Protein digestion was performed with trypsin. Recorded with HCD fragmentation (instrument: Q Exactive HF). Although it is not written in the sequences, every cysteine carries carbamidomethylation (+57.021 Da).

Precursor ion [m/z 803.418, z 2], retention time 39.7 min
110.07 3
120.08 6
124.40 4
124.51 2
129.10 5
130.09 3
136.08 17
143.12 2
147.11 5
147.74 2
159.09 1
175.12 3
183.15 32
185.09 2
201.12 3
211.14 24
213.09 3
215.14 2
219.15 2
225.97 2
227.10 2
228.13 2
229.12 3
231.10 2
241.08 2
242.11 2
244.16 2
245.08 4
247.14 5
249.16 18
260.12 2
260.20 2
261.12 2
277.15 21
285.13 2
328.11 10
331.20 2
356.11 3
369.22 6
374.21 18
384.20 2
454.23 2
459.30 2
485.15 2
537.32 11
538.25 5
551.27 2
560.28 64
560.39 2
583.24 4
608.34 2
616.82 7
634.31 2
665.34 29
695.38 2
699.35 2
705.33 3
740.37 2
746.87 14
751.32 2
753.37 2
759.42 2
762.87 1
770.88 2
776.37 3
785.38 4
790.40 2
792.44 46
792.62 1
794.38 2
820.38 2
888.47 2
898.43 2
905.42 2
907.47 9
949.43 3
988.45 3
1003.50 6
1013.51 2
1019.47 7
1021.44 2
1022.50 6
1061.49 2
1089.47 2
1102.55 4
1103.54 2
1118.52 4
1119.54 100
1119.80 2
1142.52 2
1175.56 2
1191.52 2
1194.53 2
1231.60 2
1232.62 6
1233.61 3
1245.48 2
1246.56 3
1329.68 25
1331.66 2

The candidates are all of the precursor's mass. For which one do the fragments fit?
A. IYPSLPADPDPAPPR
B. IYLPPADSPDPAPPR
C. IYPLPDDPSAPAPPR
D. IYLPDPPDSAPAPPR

C, namely IYPLPDDPSAPAPPR. Tally of matched b and y ions: 10 for A, 10 for B, 16 for C and 13 for D.

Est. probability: 99%
Explained peaks: 175.12 y(1) +R, 369.22 y(3) +PP, 537.32 y(5) +PA, 792.44 y(8) +PSA, 907.47 y(9) +D, 454.23 y(9)^2, 1022.50 y(10) +D, 1119.54 y(11) +P, 560.28 y(11)^2, 1232.62 y(12) +L, 616.82 y(12)^2, 1329.68 y(13) +P, 665.34 y(13)^2, 746.87 y(14)^2 +Y, 277.15 b(2) +IY, 374.21 b(3) +P, 551.27 y(11)-H2O^2, 249.16 a(2), 183.15 int PL-CO, 185.09 int PS, 211.14 int PL, 213.09 int PD, 261.12 int YP, 328.11 int PDD, 538.25 int PLPDD, 583.24 int PDDPSA, 136.08 immonium Y